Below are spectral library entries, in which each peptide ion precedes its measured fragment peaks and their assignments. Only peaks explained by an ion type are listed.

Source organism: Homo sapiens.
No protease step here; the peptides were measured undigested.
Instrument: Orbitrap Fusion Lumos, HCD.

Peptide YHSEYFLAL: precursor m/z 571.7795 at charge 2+
- 110.071 <84> <imm. H>
- 114.091 <43> <y1-H2O>
- 120.081 <446> <imm. F>
- 132.102 <588> <y1>
- 136.076 <235> <imm. Y>
- 185.128 <99> <y2-H2O>
- 203.139 <566> <y2>
- 265.118 <56> <int EY-CO>
- 293.112 <58> <int EY>
- 301.129 <154> <b2>
- 499.193 <56> <b4-H2O>
- 517.204 <121> <b4>
- 680.267 <258> <b5>
- 799.339 <203> <a6>
- 809.325 <141> <b6-H2O>
- 827.336 <999> <b6>
- 912.420 <91> <a7>
- 922.408 <134> <b7-H2O>
- 940.418 <471> <b7>
- 1011.450 <153> <b8>
Probability correct: 99%